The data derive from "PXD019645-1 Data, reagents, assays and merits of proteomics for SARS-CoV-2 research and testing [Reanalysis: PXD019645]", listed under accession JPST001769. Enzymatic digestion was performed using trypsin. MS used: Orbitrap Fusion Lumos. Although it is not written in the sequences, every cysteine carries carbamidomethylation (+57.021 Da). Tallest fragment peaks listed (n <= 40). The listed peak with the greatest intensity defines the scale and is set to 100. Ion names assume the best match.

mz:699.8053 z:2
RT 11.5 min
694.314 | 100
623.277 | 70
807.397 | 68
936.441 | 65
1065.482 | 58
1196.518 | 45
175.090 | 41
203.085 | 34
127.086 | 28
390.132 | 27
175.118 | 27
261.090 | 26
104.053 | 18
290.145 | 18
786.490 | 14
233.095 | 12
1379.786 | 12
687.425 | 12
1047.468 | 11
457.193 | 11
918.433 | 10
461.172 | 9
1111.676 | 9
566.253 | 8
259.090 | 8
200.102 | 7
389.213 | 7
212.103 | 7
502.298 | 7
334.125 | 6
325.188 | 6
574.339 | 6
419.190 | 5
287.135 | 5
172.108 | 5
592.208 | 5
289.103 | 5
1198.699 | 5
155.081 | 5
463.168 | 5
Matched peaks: 175.118 -> y_1 +R; 290.145 -> y_2 +D; 419.190 -> y_3 +E; 566.253 -> y_4 +F; 623.277 -> y_5 +G; 694.314 -> y_6 +A; 807.397 -> y_7 +I; 936.441 -> y_8 +E; 1065.482 -> y_9 +E; 1196.518 -> y_10 +M; 203.085 -> b_2 +AM; 334.125 -> b_3 +M; 463.168 -> b_4 +E; 592.208 -> b_5 +E; 918.433 -> y_8-H2O; 1047.468 -> y_9-H2O; 175.090 -> a_2; 233.095 -> internal ME-CO; 259.090 -> internal EE; 261.090 -> internal ME; 390.132 -> internal MEE; 104.053 -> Imm-M
Match: AMMEEIAGFEDR - 0.99
Modified residues: none | Calculated mass: 1397.5955 Da | Precursor mass error: +0.4 ppm | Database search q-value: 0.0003 | Measured neutral mass: 1397.596 Da